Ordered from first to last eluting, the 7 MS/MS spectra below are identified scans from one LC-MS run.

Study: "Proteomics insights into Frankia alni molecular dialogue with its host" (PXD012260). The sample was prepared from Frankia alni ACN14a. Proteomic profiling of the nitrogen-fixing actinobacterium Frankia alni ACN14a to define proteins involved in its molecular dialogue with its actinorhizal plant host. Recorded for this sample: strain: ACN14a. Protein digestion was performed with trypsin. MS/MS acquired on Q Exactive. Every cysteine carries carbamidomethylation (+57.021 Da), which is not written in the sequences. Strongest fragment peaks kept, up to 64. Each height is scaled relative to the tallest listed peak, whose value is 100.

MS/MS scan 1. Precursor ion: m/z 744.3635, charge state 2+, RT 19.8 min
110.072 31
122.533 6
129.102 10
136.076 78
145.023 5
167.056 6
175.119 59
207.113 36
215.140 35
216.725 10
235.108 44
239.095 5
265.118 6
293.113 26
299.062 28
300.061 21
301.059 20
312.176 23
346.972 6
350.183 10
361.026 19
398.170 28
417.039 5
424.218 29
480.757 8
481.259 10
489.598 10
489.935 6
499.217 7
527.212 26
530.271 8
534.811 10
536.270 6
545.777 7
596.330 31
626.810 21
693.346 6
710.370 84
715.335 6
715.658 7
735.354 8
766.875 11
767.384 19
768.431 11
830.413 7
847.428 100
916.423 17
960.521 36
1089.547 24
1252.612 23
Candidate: AYYELHNANVHR picked at isotope +1 - 99%
Elemental formula: C66H95N21O19
Protein's organism: Frankia alni
Residues the ladder does not order: A1-Y2, A8-V10
Annotated peaks:
175.119,y1
312.176,y2
596.330,y5
710.370,y6
847.428,y7
424.218,y7 2+
960.521,y8
480.757,y8 2+
1089.547,y9
1252.612,y10
626.810,y10 2+
235.108,b2
398.170,b3
527.212,b4
693.346,y6-NH3
830.413,y7-NH3
536.270,y9-H2O 2+
207.113,a2
499.217,a4
735.354,precursor-NH3 2+
265.118,int. YE-CO
293.113,int. YE
110.072,immonium H
136.076,immonium Y
481.259,y8 2+ isotope

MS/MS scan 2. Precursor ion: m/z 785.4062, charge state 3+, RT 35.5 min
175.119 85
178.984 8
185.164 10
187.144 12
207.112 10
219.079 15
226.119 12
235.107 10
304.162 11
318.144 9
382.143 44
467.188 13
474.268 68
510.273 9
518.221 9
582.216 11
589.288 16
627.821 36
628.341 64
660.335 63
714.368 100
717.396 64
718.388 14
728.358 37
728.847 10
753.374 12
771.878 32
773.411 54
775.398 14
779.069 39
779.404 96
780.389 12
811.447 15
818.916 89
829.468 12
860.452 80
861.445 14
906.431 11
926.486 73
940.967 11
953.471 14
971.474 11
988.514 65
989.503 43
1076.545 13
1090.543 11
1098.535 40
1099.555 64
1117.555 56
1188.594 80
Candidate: FGLISHRDGDRPGLDSSPASLR picked at isotope +1 - 90%
Elemental formula: C100H161N33O33
Protein's organism: Frankia alni
Residues the ladder does not order: F1-R7, G9-D10, P12-D15, S16-L21
Annotated peaks:
175.119,y1
717.396,y7
628.341,y12 2+
714.368,y14 2+
771.878,y15 2+
926.486,b8
1098.535,b10
627.821,b11 2+
818.916,b15 2+
953.471,y18-NH3 2+
779.069,precursor-H2O 3+
779.404,precursor-NH3 3+

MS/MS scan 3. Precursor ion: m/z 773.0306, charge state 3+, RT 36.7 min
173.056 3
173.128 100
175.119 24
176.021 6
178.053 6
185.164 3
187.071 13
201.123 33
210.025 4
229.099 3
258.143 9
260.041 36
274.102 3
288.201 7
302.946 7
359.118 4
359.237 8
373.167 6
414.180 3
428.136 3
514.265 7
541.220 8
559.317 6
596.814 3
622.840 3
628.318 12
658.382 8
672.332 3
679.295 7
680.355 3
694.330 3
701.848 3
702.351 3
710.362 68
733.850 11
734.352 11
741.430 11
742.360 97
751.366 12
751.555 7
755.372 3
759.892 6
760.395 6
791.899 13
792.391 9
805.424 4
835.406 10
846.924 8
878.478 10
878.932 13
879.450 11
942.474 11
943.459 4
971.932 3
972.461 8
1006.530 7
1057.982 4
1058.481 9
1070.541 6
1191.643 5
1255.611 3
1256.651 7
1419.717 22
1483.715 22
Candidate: SLGDGESSVPMGQQHM(ox)VAEALR picked at isotope +2 - 99%
Elemental formula: C94H155N29O35S2
Protein's organism: Frankia alni
Residues the ladder does not order: S1-L2, P10-M11, G12-Q13, A18-E19
Annotated peaks:
175.119,y1
288.201,y2
359.237,y3
559.317,y5
658.382,y6
805.424,y7
942.474,y8
1070.541,y9
1255.611,y11
628.318,y11 2+
1483.715,y13
742.360,y13 2+
791.899,y14 2+
835.406,y15 2+
878.932,y16 2+
943.459,y17 2+
1057.982,y20 2+
201.123,b2
258.143,b3
373.167,b4
741.430,y7-CH4SO
878.478,y8-CH4SO
1419.717,y13-CH4SO
710.362,y13-CH4SO 2+
733.850,y13-NH3 2+
759.892,y14-CH4SO 2+
846.924,y16-CH4SO 2+
541.220,b6-H2O
173.128,a2
173.056,int. GD
187.071,int. GE
229.099,int. PM
274.102,int. GES
359.118,int. GDGE
414.180,int. PMGQ
679.295,int. PMGQQH
734.352,y13-NH3 2+ isotope
760.395,y14-CH4SO 2+ isotope
1058.481,y20 2+ isotope

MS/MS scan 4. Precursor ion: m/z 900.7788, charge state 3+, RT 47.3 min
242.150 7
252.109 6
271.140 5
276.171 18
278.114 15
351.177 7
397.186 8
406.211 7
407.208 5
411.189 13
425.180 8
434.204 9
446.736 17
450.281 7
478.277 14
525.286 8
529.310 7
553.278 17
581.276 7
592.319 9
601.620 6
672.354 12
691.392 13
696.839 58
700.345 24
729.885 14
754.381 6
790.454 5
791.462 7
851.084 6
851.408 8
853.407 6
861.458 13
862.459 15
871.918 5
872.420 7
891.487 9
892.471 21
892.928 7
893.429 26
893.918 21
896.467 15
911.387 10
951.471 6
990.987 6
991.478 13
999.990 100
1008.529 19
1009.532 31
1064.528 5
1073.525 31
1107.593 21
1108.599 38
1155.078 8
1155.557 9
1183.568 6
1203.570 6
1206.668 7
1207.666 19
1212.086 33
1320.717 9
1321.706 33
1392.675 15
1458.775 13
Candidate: FKGGYFPVPPTDHFTDLRSEMTR picked at isotope +2 - 99%
Elemental formula: C123H180N32O35S
Protein's organism: Frankia alni
Residues the ladder does not order: G4-Y5, P10-D12, H13-D16, L17-E20, T22-R23
Annotated peaks:
407.208,y3
892.471,y7
446.736,y7 2+
1392.675,y11
696.839,y11 2+
853.407,y14 2+
951.471,y16 2+
999.990,y17 2+
1073.525,y18 2+
1183.568,y20 2+
851.084,y22 3+
276.171,b2
553.278,b5
700.345,b6
896.467,b8
1212.086,b21 2+
892.928,y15-H2O 2+
893.429,y15-NH3 2+
990.987,y17-H2O 2+
991.478,y17-NH3 2+
1064.528,y18-H2O 2+
1203.570,b21-NH3 2+
525.286,a5
672.354,a6
278.114,int. GGY
406.211,int. KGGY
411.189,int. PPTD
425.180,int. GGYF

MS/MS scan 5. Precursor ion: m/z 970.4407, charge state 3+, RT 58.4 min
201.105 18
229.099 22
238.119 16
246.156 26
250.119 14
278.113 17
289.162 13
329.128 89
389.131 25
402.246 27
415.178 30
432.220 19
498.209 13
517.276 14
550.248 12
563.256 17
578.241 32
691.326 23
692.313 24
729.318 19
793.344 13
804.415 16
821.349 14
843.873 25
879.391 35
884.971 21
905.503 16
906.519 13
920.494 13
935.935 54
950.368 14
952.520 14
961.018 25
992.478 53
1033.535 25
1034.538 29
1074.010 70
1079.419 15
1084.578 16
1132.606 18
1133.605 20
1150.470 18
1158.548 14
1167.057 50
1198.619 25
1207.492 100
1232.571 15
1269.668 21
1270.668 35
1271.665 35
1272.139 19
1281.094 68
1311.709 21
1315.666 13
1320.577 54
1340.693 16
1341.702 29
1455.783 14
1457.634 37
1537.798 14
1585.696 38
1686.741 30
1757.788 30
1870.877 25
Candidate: VSCPMWYILATGAHLGAEEEEMGEAR picked at isotope +2 - 99%
Elemental formula: C125H191N33O41S3
Protein's organism: Frankia alni
Residues the ladder does not order: V1-C3, G12-A13, A17-E19, G23-E24, A25-R26
Annotated peaks:
246.156,y2
432.220,y4
563.256,y5
821.349,y7
1150.470,y10
1207.492,y11
1320.577,y12
1457.634,y13
729.318,y13 2+
1585.696,y15
793.344,y15 2+
1686.741,y16
843.873,y16 2+
1757.788,y17
879.391,y17 2+
1870.877,y18
935.935,y18 2+
992.478,y19 2+
1074.010,y20 2+
1167.057,y21 2+
1232.571,y22 2+
1281.094,y23 2+
329.128,b3-H2O
201.105,int. PM-CO
229.099,int. PM
389.131,int. CPM
415.178,int. PMW
578.241,int. PMWY
691.326,int. PMWYI
804.415,int. PMWYIL

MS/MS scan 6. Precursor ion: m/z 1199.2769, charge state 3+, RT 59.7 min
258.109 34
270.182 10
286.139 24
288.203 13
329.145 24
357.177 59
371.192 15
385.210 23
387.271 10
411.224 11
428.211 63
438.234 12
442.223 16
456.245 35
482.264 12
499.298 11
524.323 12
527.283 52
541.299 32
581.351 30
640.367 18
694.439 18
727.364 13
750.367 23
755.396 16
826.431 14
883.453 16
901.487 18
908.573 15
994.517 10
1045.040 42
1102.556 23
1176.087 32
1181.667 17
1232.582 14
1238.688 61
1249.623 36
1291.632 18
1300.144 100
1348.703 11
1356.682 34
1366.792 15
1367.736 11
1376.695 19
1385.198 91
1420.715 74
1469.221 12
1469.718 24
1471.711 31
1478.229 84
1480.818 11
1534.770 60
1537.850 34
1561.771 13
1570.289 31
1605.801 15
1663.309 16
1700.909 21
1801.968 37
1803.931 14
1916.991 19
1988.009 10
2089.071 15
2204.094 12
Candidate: AVVDAALDAGITFFDTADTYGNKGGSETLLGHVLR picked at isotope +1 - 99%
Elemental formula: C159H248N42O53
Protein's organism: Frankia alni
Residues the ladder does not order: A1-V3, G25-E27, T28-L29, G31-H32, L34-R35
Annotated peaks:
288.203,y2
387.271,y3
581.351,y5
694.439,y6
908.573,y8
1181.667,y11
1238.688,y12
1366.792,y13
1480.818,y14
1537.850,y15
1700.909,y16
1801.968,y17
901.487,y17 2+
1916.991,y18
1988.009,y19
994.517,y19 2+
2089.071,y20
1045.040,y20 2+
2204.094,y21
1102.556,y21 2+
1176.087,y22 2+
1249.623,y23 2+
1300.144,y24 2+
1356.682,y25 2+
1385.198,y26 2+
1420.715,y27 2+
1478.229,y28 2+
1534.770,y29 2+
1570.289,y30 2+
1605.801,y31 2+
1663.309,y32 2+
270.182,b3
385.210,b4
456.245,b5
527.283,b6
640.367,b7
755.396,b8
826.431,b9
883.453,b10
1291.632,y24-NH3 2+
1376.695,y26-NH3 2+
1469.221,y28-H2O 2+
1469.718,y28-NH3 2+
1561.771,y30-NH3 2+
438.234,b5-H2O
258.109,int. DAA
286.139,int. VDA
357.177,int. VDAA
371.192,int. DAAL

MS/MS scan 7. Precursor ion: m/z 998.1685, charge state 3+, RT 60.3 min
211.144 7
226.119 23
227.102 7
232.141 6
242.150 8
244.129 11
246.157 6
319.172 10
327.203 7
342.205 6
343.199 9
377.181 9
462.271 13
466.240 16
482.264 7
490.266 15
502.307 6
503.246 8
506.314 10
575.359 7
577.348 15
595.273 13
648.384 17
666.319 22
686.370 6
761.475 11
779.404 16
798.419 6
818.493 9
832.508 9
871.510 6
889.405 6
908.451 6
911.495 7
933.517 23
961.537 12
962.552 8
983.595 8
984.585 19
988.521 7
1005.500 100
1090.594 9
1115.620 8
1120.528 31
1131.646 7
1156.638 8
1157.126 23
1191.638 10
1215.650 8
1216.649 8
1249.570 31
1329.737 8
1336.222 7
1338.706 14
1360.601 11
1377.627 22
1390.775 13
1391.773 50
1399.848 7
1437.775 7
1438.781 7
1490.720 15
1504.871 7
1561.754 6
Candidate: GSVVSSWLLDLTATALQEDPELAEFSGR picked at isotope +1 - 99%
Elemental formula: C132H207N33O46
Protein's organism: Frankia alni
Residues the ladder does not order: G1-V3, S5-T14, A23-E24, G27-R28
Annotated peaks:
232.141,y2
319.172,y3
466.240,y4
666.319,y6
779.404,y7
908.451,y8
1005.500,y9
1120.528,y10
1249.570,y11
1377.627,y12
1490.720,y13
1561.754,y14
244.129,b3
343.199,b4
1360.601,y12-NH3
226.119,b3-H2O
798.419,b8-H2O
911.495,b9-H2O
227.102,int. PE
242.150,int. LQ
342.205,int. LLD